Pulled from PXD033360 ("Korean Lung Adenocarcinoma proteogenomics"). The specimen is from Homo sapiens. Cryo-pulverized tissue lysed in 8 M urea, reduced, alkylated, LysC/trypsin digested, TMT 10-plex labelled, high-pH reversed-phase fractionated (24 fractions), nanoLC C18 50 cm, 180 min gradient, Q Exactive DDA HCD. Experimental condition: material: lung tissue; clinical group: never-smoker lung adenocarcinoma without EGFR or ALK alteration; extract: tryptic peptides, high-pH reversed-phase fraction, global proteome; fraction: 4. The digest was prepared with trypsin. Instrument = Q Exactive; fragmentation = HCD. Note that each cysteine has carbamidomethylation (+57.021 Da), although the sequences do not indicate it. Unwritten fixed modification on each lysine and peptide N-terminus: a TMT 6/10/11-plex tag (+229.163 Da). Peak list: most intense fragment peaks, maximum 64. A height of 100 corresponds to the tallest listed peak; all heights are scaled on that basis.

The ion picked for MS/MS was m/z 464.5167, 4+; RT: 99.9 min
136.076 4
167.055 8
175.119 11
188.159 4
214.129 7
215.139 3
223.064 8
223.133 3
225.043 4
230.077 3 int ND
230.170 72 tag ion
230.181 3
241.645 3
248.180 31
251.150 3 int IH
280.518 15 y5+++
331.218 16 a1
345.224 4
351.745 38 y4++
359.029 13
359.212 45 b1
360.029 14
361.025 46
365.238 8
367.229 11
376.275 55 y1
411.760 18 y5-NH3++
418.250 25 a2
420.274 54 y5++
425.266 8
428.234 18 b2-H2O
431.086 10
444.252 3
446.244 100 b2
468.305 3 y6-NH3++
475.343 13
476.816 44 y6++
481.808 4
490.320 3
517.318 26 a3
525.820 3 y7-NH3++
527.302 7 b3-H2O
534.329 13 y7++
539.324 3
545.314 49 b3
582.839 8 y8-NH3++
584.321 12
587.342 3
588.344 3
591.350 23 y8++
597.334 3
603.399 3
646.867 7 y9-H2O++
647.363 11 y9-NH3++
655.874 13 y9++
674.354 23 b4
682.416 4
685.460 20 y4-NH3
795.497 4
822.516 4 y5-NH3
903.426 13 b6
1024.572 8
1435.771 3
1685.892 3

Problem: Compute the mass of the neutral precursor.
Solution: Using (m/z − 1.00728) × 4, the mass is 1854.038 Da.

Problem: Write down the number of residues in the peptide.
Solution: Residues: 12.

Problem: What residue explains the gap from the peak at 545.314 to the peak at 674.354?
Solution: The gap is 129.040, which matches glutamate (E), residue mass 129.043.

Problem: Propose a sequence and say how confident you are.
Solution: Q[Deamidated]SVENDIHGLRK
Confidence: 0.99

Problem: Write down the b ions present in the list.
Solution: b1, b2, b3, b4 and b6.

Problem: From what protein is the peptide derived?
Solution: Keratin, type I cytoskeletal 18 (KRT18, P05783), residues 176 to 187.